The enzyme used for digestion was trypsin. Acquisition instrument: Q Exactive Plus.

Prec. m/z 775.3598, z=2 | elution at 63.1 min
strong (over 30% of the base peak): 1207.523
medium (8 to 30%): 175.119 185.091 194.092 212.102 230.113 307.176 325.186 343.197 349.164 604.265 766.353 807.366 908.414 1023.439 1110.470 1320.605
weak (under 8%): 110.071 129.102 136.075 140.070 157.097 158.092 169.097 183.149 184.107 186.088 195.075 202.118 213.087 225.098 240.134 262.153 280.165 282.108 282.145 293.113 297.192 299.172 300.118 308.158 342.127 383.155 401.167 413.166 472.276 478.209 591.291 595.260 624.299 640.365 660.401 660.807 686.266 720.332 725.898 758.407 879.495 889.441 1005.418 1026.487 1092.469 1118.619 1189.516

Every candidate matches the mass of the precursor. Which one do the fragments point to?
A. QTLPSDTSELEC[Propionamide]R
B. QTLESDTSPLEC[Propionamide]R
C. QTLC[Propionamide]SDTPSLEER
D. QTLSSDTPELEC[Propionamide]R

A, QTLPSDTSELEC[Propionamide]R.

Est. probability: 90%
Ions assigned: internal PS-CO (157.097) | y1-NH3 (158.092) | y1 (175.119) | internal PS (185.091) | a2 (202.118) | b2-H2O (212.102) | b2-NH3 (213.087) | b2 (230.113) | internal PSD-H2O (282.108) | internal PSD (300.118) | b3-H2O (325.186) | b3 (343.197) | y2 (349.164) | internal PSDT (401.167) | y3 (478.209) | y4 (591.291) | y10-H2O 2+ (595.260) | y10 2+ (604.265) | b6-H2O (624.299) | y11 2+ (660.807) | y5 (720.332) | prec-H2O 2+ (766.353) | y6 (807.366) | y7 (908.414) | y8 (1023.439) | y9-H2O (1092.469) | y9 (1110.470) | y10-H2O (1189.516) | y10 (1207.523) | y11 (1320.605)